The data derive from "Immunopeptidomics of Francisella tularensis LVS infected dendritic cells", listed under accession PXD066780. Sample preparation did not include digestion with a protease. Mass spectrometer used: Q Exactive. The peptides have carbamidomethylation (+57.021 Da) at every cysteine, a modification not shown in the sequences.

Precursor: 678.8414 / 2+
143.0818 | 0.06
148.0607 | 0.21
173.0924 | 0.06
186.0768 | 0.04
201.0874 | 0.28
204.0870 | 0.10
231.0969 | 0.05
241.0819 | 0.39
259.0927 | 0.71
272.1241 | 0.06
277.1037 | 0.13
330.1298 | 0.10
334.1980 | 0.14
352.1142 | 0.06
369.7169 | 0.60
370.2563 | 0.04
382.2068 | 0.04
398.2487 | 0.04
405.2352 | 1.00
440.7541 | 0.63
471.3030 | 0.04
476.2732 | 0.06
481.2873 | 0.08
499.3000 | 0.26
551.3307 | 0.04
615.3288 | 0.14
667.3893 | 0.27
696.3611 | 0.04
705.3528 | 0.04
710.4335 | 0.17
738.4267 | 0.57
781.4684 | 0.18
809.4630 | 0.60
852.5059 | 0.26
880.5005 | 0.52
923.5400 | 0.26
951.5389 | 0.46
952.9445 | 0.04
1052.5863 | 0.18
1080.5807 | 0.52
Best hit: RAVATPAAAAAEEE 99%
Chemical formula: C56H93N17O22; Theoretical neutral mass: 1355.6681 Da; Error: +0.1 ppm; Protein match: Large neutral amino acids transporter small subunit 1 (Slc7a5, Q9Z127); Residues: 9-22; Protein's organism: Mus musculus; Observed mass: 1355.668 Da
Peaks accounted for:
148.0607	y1
277.1037	y2
398.2487	b4
499.3000	b5
667.3893	b7
334.1980	b7^2+
738.4267	b8
369.7169	b8^2+
809.4630	b9
405.2352	b9^2+
880.5005	b10
440.7541	b10^2+
951.5389	b11
476.2732	b11^2+
1080.5807	b12
259.0927	y2-18
481.2873	b5-18
370.2563	a4
471.3030	a5
710.4335	a8
781.4684	a9
852.5059	a10
923.5400	a11
1052.5863	a12
143.0818	internal AA
173.0924	internal AT
201.0874	internal AE
272.1241	internal AAE
330.1298	internal AEE
382.2068	internal PAAAA